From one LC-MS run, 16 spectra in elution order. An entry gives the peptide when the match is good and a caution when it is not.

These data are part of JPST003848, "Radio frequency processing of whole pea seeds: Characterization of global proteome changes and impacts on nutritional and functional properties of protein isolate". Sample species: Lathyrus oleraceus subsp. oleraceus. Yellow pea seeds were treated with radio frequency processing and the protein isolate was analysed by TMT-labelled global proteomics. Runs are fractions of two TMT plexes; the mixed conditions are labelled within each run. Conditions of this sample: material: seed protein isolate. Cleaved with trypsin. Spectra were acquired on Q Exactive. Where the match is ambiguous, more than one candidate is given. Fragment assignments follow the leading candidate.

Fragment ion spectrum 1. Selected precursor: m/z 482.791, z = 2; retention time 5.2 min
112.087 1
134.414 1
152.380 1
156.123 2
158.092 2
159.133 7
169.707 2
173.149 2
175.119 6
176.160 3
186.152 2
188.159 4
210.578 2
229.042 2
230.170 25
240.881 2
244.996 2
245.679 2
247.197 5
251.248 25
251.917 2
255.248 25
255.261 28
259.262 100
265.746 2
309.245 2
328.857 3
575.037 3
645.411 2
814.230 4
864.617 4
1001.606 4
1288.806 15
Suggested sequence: unknown

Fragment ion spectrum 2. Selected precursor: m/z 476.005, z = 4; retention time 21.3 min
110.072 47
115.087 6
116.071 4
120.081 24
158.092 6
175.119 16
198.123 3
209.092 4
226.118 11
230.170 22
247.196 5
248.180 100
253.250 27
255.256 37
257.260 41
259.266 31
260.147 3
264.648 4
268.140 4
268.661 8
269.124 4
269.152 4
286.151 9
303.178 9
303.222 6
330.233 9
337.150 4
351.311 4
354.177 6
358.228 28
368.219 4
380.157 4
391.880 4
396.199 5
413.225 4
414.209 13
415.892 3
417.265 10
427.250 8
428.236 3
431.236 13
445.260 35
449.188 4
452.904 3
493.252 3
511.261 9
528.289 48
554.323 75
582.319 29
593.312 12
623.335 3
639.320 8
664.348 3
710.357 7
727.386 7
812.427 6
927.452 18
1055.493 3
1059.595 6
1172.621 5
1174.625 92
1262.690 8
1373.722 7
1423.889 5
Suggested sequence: unknown

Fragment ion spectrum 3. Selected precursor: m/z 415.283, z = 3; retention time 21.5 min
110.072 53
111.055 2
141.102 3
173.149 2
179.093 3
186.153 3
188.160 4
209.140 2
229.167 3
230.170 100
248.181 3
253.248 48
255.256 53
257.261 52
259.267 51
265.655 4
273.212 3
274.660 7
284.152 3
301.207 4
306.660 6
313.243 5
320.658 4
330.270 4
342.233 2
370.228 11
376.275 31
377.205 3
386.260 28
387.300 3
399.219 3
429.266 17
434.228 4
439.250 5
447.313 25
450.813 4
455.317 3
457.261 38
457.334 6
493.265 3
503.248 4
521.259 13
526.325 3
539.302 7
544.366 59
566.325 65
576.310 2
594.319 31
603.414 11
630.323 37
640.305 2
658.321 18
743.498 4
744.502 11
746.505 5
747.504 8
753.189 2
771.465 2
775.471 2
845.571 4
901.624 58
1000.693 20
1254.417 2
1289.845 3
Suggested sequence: no reliable match

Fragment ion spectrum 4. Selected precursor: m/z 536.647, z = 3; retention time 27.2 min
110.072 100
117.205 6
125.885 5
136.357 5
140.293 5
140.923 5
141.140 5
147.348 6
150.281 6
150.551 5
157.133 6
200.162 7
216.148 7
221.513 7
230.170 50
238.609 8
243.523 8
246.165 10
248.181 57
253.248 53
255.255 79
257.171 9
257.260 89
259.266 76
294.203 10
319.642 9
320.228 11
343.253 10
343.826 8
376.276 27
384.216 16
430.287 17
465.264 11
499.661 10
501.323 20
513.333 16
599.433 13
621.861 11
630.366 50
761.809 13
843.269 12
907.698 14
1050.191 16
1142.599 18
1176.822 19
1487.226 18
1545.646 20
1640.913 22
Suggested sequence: no confident match

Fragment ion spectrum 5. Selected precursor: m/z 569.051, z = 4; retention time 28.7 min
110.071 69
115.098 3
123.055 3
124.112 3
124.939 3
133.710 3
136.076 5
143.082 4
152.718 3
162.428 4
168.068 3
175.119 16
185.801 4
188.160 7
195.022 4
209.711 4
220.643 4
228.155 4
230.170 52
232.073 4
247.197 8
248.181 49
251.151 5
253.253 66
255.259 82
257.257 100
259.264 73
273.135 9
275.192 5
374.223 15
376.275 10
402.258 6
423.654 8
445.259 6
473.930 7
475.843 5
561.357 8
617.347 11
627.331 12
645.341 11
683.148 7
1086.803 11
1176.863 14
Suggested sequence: not identified

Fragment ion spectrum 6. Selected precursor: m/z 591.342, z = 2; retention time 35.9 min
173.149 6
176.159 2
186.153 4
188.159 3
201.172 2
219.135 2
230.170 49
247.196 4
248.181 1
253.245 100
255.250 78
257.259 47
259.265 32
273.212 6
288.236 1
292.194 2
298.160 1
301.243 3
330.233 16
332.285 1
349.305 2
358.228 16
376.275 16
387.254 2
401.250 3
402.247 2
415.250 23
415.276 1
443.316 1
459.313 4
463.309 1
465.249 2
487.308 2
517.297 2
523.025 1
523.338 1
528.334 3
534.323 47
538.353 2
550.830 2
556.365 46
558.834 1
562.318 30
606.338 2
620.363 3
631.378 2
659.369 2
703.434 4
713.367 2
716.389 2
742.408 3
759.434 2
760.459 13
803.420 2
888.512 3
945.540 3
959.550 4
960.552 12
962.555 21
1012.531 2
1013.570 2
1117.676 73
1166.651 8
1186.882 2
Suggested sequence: no reliable match

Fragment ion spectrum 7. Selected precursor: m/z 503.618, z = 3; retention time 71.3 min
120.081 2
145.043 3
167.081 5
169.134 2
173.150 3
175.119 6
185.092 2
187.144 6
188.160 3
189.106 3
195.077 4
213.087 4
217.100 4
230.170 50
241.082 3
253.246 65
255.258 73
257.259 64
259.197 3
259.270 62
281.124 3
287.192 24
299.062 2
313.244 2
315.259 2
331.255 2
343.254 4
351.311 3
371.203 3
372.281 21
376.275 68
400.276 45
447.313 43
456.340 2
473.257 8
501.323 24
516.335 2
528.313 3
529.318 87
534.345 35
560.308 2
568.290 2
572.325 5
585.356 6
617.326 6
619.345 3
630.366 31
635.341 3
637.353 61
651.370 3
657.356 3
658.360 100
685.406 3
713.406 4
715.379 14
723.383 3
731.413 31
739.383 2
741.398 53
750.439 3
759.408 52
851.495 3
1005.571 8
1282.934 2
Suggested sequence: none found

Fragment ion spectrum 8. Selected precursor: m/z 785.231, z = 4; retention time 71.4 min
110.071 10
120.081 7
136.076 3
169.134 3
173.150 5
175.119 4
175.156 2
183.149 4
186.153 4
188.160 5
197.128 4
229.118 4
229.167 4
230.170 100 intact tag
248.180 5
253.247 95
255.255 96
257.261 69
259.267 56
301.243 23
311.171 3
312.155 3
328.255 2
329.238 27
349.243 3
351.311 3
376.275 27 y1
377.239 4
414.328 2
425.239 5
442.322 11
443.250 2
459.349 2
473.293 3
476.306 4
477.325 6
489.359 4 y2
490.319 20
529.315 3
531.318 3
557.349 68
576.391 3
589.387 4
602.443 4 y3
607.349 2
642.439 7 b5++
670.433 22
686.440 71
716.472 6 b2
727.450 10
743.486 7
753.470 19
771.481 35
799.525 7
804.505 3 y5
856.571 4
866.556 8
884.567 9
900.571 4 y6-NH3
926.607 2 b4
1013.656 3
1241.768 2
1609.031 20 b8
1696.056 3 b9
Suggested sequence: [+229.1629]-K[+229.1629]EPIK[+229.1629]LPDSVQNSPISDLLK[+229.1629]
How sure: 90%
PTMs: a TMT 6/10/11-plex tag on the N-terminus, a TMT 6/10/11-plex tag on K1, a TMT 6/10/11-plex tag on K5 and a TMT 6/10/11-plex tag on K20
Chemical formula: C131[13C]16H249N29[15N]4O40
Explained intensity: 19%
Cleavages seen: 9 of 19
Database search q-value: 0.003
Stretches of unproven order: K1-E2, P3-I4, L6-D8, V10-I15, S16-D17

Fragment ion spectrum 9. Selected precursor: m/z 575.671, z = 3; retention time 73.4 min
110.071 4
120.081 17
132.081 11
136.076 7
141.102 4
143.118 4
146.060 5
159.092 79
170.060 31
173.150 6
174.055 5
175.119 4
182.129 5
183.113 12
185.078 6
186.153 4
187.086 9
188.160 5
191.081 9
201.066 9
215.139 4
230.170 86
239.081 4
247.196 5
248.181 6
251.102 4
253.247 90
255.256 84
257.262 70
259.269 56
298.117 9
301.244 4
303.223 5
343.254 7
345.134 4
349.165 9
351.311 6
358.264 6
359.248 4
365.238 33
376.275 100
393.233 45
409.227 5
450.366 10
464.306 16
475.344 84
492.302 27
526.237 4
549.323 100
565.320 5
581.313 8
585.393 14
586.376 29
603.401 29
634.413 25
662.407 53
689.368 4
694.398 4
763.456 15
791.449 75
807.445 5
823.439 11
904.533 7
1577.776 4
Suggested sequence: not identified

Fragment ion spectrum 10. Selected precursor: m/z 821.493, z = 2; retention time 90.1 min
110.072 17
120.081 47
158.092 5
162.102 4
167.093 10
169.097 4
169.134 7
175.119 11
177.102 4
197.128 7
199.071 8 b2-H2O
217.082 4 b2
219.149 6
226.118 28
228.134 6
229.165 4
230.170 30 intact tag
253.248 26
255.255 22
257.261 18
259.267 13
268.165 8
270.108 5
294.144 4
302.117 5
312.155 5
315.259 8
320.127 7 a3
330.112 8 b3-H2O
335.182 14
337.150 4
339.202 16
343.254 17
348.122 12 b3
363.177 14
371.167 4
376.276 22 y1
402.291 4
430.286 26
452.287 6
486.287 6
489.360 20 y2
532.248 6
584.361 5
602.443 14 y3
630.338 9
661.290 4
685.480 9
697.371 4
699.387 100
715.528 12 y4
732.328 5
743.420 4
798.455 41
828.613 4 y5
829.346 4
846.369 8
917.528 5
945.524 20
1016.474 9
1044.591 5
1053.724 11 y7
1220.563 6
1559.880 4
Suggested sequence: [+42.0106]-SSMLQPQIILLK[+229.1629]
How sure: 98%
PTMs: acetylation on the N-terminus and a TMT 6/10/11-plex tag on K12
Chemical formula: C72[13C]4H133N16[15N]O20S
Explained intensity: 20%
Cleavages seen: 8 of 11
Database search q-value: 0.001
Stretches of unproven order: S1-S2, L4-Q5, P6-Q7

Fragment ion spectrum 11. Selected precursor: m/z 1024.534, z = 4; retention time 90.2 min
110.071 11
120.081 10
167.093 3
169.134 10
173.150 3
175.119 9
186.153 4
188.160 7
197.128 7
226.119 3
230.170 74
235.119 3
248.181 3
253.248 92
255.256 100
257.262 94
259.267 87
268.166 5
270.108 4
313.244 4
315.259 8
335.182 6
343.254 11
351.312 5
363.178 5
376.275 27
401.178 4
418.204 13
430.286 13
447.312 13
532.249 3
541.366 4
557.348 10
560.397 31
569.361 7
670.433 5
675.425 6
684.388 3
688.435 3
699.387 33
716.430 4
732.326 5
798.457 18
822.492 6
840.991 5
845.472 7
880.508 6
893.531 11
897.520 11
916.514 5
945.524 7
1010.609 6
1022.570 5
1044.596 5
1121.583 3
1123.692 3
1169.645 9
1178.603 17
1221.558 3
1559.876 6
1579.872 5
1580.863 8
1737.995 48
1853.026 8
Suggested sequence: unknown

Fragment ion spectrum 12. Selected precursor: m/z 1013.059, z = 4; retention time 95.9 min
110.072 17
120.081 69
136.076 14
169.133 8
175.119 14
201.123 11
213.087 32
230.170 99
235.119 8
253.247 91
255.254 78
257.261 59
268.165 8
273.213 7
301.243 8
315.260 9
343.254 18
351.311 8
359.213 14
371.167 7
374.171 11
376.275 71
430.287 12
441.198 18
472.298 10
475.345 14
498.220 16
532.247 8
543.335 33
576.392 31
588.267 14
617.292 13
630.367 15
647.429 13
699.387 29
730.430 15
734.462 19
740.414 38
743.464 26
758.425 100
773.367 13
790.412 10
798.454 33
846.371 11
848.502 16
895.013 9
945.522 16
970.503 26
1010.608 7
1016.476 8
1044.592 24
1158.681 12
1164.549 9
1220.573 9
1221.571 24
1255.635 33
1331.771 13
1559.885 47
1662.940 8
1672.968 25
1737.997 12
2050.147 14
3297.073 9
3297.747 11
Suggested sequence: no peptide assigned
Several fragments fit a peptide of similar m/z: [+229.1629]-LSPGDVFVIPAGHPVAINASSDLNLIGFGINAENNER, charge 4, m/z 1012.54; its peaks: y1 = 175.119, b2 = 430.287, y4 = 532.247, b5 = 699.387, b6 = 798.454, y7 = 846.371, b7 = 945.522, y9 = 1016.476, b8 = 1044.592, y11 = 1220.573

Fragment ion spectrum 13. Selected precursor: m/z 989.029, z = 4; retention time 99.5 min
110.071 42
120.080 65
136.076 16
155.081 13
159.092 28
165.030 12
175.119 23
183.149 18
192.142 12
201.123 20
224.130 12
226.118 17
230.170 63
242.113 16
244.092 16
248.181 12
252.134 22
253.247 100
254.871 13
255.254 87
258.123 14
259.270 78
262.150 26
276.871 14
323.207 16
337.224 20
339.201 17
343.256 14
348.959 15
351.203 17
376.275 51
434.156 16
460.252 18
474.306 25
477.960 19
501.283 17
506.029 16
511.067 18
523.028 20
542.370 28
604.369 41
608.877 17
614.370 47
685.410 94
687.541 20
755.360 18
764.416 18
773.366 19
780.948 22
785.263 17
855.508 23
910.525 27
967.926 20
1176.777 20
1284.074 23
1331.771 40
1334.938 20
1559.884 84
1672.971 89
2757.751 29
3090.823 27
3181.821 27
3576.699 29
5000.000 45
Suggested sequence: no reliable match

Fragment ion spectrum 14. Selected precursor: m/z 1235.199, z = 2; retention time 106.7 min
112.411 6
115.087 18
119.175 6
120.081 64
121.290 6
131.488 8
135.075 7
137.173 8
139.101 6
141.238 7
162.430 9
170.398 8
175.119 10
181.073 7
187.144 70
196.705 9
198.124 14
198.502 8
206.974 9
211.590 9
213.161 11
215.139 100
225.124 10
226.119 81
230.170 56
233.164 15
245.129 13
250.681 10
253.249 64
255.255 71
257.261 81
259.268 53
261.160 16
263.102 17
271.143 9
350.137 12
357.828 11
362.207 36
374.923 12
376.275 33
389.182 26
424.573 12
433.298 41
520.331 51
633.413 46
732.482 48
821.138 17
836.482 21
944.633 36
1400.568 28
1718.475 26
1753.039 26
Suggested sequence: unidentified

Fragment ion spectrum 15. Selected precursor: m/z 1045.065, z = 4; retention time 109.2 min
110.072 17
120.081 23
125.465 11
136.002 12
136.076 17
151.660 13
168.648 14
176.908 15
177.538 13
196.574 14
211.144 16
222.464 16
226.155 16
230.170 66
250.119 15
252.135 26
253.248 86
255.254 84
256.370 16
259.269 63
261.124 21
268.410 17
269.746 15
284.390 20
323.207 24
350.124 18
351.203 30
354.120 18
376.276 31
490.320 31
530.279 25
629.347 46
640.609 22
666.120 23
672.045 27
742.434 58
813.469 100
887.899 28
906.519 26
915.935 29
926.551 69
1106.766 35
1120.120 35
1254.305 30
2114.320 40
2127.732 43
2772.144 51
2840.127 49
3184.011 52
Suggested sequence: no confident match

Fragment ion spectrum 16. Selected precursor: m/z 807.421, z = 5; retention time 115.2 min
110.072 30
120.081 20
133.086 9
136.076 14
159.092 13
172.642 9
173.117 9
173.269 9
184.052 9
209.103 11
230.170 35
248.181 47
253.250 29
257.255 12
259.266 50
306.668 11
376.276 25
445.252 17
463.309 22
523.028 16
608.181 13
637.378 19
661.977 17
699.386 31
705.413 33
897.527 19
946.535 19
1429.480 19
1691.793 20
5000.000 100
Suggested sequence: no peptide assigned